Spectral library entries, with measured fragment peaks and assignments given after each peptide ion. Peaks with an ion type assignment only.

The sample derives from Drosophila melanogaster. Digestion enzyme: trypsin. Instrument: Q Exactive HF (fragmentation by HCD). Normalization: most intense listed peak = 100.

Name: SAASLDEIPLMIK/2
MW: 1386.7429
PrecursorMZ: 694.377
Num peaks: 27
129.1030 16 y1-H2O
130.0865 9 y1-NH3
131.0817 47 a2
147.1131 20 y1
159.0766 78 b2
173.1285 37 internal SL-CO
183.1497 4 internal IP-CO
201.1235 16 internal SL
211.1445 15 internal IP
230.1138 26 b3
245.0760 5 internal DE
260.1977 12 y2
299.1347 31 b4-H2O
316.1504 15 internal SLD
317.1463 14 b4
342.1848 21 internal PLM
358.1623 9 internal LDE
391.2365 14 y3
412.2178 12 b5-H2O
445.1933 5 internal SLDE
455.2677 14 internal IPLM
601.3739 100 y5
714.4553 20 y6
843.5013 16 y7
958.5303 54 y8
1071.6104 19 y9
1158.6422 18 y10
Estimated confidence: 0.99

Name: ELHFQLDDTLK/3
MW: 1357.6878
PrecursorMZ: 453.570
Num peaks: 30
102.0554 7 a1
110.0717 62 imm H
120.0810 51 imm F
129.1025 46 y1-H2O
130.0869 26 y1-NH3
147.1130 54 y1
215.1389 23 a2
217.0807 5 internal DT
231.0607 8 internal DD
243.1331 6 b2
251.1489 5 internal LH
260.1955 32 y2
285.1327 5 internal HF
314.0978 20 internal DDT-H2O
319.1573 15 b5-H2O++
332.1100 27 internal DDT
361.2451 31 y3
362.1821 100 b3-H2O
380.1915 8 b3
458.2610 7 y4-H2O
459.2468 5 y4-NH3
476.2707 50 y4
481.2553 25 y8-H2O++
509.2510 57 b4-H2O
526.2769 69 internal LHFQ
573.2860 14 y5-H2O
591.2970 84 y5
637.3071 57 b5-H2O
655.3250 5 b5
704.3856 8 y6
Estimated confidence: 0.99

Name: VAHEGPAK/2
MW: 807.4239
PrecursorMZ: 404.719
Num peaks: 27
70.0661 21 imm P
72.0817 93 imm V
84.0817 41 imm K-NH3
110.0721 56 imm H
129.1028 63 y1-H2O
130.0867 43 y1-NH3
143.1184 40 a2
147.1133 78 y1
171.1139 15 b2
181.1087 3 internal AH-CO
209.1043 18 internal AH
218.1502 5 y2
249.0994 6 internal HE-H2O
267.1099 15 internal HE
308.1717 21 b3
315.2034 6 y3
319.6671 100 y6++
324.1301 7 internal HEG
338.1470 7 internal AHE
355.1862 47 y7++
372.2252 32 y4
395.1689 3 internal AHEG
437.2147 6 b4
483.2563 7 y5-H2O
494.2354 8 b5
501.2706 19 y5
638.3254 11 y6
Estimated confidence: 0.99

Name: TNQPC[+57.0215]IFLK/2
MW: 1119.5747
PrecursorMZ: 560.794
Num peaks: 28
84.0450 45 imm Q-NH3
84.0813 19 imm K-NH3
86.0969 38 imm L/I
87.0559 9 imm N
101.0713 50 imm Q
120.0808 43 imm F
129.1025 27 y1-H2O
130.0862 21 y1-NH3
147.1128 43 y1
188.1026 7 a2
198.0868 11 b2-H2O
199.0711 14 b2-NH3
216.0977 61 b2
243.1084 9 internal NQ
258.0901 20 internal PC[+57.0215]
260.1963 16 y2
327.1301 11 b3-NH3
344.1558 14 b3
371.1740 31 internal PC[+57.0215]I
389.2194 9 y6++
407.2656 25 y3
518.2447 24 internal PC[+57.0215]IF
520.3514 13 y4
631.3298 10 internal PC[+57.0215]IFL
680.3781 15 y5
777.4314 100 y6
888.4709 29 y7-NH3
905.4951 7 y7
Estimated confidence: 0.99

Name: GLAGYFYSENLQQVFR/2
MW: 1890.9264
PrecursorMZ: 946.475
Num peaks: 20
136.0760 47 imm Y
143.1182 21 a2
158.0927 33 y1-NH3
171.1124 18 b2
175.1189 24 y1
242.1494 7 b3
292.1314 7 internal AGY
299.1729 54 b4
322.1878 17 y2
421.2556 22 y3
549.3127 24 y4
677.3677 23 y5
790.4525 11 y6
904.5002 29 y7
1033.5431 32 y8
1120.5756 87 y9
1283.6394 100 y10
1430.7097 80 y11
1593.7754 7 y12
1650.7961 9 y13
Estimated confidence: 0.99